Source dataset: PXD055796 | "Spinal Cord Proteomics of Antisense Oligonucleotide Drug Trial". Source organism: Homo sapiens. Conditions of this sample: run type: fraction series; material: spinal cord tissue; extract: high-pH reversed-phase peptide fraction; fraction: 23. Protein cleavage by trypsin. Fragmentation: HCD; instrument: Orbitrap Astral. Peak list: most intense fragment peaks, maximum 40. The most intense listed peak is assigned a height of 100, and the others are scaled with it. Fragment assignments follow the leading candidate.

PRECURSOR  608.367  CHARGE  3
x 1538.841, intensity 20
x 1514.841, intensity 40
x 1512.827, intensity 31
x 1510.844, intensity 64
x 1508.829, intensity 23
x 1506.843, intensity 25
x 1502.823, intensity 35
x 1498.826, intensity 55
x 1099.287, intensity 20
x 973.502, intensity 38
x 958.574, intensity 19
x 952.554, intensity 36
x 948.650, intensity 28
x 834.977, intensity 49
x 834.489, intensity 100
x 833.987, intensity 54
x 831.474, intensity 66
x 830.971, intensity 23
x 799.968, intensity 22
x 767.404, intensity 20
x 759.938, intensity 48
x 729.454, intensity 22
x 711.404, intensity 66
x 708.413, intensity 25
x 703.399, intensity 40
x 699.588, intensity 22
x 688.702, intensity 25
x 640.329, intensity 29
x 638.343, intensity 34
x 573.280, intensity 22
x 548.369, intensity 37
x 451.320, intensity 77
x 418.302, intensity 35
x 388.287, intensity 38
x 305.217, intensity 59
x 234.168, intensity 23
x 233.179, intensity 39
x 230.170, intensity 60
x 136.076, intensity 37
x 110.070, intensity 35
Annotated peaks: 305.217 tag ion | 418.302 b1 | 451.320 y1 | 703.399 y6(2+) | 711.404 y3 | 973.502 y5
Assignment: [+304.2071]-IK[+304.2071]FDMEK[+304.2071]
ID confidence: probable, 95%
PTMs: a TMTpro tag on the N-terminus, a TMTpro tag on K2 and a TMTpro tag on K7 | Molecular formula: C65[13C]21H142N12[15N]6O21S | Calculated mass: 1822.0844 Da | Share of listed intensity explained: 20% | Cleavages seen: 4 of 6 | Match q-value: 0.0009 | Source protein: TBC1 domain family member 1 (TBC1D1, Q86TI0) | Taxon: Homo sapiens